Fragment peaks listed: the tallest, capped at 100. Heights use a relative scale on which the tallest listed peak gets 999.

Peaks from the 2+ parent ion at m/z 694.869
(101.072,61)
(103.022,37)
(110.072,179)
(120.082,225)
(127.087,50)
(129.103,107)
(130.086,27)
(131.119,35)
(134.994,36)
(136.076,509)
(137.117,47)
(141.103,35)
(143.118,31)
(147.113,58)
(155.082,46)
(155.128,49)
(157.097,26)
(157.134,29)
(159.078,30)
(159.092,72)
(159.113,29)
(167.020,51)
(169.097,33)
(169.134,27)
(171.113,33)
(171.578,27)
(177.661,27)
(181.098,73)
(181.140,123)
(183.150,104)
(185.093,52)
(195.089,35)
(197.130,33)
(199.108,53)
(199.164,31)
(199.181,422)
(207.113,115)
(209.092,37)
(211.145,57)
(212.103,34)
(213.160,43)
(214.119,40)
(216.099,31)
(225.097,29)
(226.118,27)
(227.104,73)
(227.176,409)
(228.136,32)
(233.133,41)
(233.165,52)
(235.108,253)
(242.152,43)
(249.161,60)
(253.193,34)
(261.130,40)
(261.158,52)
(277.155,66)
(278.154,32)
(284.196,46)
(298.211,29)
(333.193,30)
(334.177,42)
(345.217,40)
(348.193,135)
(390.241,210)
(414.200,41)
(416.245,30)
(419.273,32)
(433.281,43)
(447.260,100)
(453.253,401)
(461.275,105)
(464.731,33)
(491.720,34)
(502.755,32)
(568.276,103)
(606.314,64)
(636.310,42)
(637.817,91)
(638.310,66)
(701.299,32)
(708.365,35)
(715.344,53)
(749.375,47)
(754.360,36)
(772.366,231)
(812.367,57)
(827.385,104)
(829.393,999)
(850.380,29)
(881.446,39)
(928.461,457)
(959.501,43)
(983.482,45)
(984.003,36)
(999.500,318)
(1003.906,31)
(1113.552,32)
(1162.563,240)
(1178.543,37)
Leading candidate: LLYAVGGFDGTNR[+6.0201]
Est. probability: 99%
Mods: a heavy SILAC label on R13; Explained intensity: 67%; Bond coverage: 9 of 12; Protein match: Kelch-like ECH-associated protein 1 (KEAP1, Q14145); Location: 471-483; Taxon: Homo sapiens; Observed mass: 1387.723 Da; Stretches of unproven order: G10-N12
Ions assigned: 829.393 -> y8 | 136.076 -> imm. Y | 928.461 -> y9 | 199.181 -> a2 | 227.176 -> b2 | 453.253 -> y4 | 999.500 -> y10 | 235.108 -> int YA | 1162.563 -> y11 | 772.366 -> y7 | 120.082 -> imm. F | 390.241 -> b3 | 348.193 -> int LYA | 181.140 -> y1 | 207.113 -> int YA-CO | 129.103 -> int VG-CO | 461.275 -> b4 | 568.276 -> y5 | 447.260 -> int LYAV | 277.155 -> int LY | 249.161 -> int LY-CO | 812.367 -> y8-NH3 | 715.344 -> y6 | 433.281 -> a4 | 334.177 -> int YAV | 214.119 -> int VGG | 754.360 -> y7-H2O | 464.731 -> y9²⁺ | 171.113 -> int AV | 228.136 -> int AVG | 278.154 -> y2-NH3 | 216.099 -> int TN | 143.118 -> int AV-CO | 159.078 -> int GT | 157.097 -> int VG

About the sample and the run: Sample from Homo sapiens. The sample: strain: SNU-16; material: cells; health: stomach cancer; fraction: fraction 6. Protease for the digest: trypsin. The peptide ions were fragmented by HCD; the mass spectrometer was Q Exactive.